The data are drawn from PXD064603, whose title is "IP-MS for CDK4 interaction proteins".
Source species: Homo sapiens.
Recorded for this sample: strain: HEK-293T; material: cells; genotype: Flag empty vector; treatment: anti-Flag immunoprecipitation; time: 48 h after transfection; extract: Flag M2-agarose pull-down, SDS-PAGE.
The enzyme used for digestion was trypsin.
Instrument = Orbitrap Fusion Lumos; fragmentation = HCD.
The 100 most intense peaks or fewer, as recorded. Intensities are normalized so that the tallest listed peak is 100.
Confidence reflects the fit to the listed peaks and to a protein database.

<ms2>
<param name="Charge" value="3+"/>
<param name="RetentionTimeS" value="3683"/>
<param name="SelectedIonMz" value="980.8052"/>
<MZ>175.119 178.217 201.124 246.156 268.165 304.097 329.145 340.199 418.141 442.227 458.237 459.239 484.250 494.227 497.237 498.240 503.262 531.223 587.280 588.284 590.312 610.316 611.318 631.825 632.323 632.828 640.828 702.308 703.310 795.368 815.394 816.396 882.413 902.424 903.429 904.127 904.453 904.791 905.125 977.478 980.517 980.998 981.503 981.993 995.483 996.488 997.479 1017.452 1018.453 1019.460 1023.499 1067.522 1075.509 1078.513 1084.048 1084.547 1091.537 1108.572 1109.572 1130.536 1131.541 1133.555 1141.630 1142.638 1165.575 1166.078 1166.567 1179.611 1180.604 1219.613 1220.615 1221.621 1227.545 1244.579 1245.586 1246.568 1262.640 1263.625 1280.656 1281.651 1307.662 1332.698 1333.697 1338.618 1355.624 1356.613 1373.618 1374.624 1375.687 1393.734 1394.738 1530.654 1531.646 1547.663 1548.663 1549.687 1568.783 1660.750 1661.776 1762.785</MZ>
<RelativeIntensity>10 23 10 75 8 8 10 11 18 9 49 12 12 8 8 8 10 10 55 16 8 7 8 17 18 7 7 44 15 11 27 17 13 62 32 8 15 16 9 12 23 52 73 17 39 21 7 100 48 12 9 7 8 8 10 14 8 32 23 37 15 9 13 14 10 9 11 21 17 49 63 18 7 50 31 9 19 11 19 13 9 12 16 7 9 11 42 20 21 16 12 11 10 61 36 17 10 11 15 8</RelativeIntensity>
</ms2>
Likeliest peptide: YPNKYESIIATLC[Propionamide]ENLDSLDEPDAR, good, 90%
Calculated mass: 2939.3859 Da
Mass error: +2.7 ppm
Source protein: AP-2 complex subunit beta (AP2B1, P63010)
Protein's organism: Homo sapiens
Residues whose order the peaks leave open: Y1-K4, Y5-E6, P22-D23
Fragment matches: 175.119: y1; 201.124: SI internal; 246.156: y2; 304.097: C[Propionamide]E internal; 340.199: PNK internal; 418.141: C[Propionamide]EN internal; 458.237: y4; 459.239: y4 13C; 503.262: b4; 531.223: LC[Propionamide]EN internal; 587.280: y5; 588.284: y5 13C; 590.312: b10 2+; 631.825: b11-H2O 2+; 632.323: b11-NH3 2+; 632.828: b11-NH3 2+ 13C; 640.828: b11 2+; 702.308: y6; 703.310: y6 13C; 795.368: b6; 815.394: y7; 816.396: y7 13C; 882.413: b7; 902.424: y8; 903.429: y8 13C; 977.478: b8-H2O; 995.483: b8; 996.488: b8 13C; 1017.452: y9; 1018.453: y9 13C; 1019.460: y9 13C2; 1091.537: b9-NH3; 1108.572: b9; 1109.572: b9 13C; 1130.536: y10; 1131.541: y10 13C; 1179.611: b10; 1180.604: b10 13C; 1227.545: y11-NH3; 1244.579: y11; 1245.586: y11 13C; 1262.640: b11-H2O; 1263.625: b11-NH3; 1280.656: b11; 1281.651: b11 13C; 1355.624: y12-H2O; 1356.613: y12-NH3; 1373.618: y12; 1374.624: y12 13C; 1393.734: b12; 1394.738: b12 13C; 1530.654: y13-NH3; 1531.646: y13-NH3 13C; 1547.663: y13; 1548.663: y13 13C; 1660.750: y14